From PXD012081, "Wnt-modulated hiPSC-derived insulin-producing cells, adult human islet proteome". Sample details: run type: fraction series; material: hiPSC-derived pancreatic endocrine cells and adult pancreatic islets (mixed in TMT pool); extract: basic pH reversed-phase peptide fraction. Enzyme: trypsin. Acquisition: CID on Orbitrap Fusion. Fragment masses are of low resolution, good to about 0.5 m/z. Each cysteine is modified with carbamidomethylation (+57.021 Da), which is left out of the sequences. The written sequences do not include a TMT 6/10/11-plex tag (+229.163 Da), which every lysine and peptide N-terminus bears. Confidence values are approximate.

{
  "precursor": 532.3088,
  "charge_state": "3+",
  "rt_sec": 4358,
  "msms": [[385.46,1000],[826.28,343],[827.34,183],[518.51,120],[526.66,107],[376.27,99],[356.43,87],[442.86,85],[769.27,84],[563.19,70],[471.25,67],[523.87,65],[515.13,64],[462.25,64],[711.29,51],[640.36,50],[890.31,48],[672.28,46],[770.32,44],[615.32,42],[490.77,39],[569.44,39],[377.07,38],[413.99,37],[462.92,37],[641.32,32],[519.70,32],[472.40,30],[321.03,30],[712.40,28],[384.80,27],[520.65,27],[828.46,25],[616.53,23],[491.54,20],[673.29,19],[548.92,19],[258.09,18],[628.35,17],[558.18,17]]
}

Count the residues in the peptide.
The peptide is 14 residues long.

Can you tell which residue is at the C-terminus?
R (arginine).

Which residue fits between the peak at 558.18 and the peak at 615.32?
A gap of 57.14 fits glycine (G), residue mass 57.02.

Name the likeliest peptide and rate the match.
LLLAADPGGSPAQR
Match probability: 99%
Close rivals: n/a

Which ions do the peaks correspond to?
471.25 (y4), 558.18 (y5), 615.32 (y6), 672.28 (y7), 769.27 (y8), 385.46 (y8^2), 442.86 (y9^2), 569.44 (b3), 640.36 (b4), 356.43 (b5^2), 826.28 (b6), 462.25 (b7^2), 490.77 (b8^2), 376.27 (y8-H2O^2), 526.66 (precursor-H2O^3), 673.29 (y7 13C), 770.32 (y8 13C), 827.34 (b6 13C)

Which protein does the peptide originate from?
Alpha-tubulin N-acetyltransferase 1 (ATAT1, Q5SQI0), residues 306 to 319.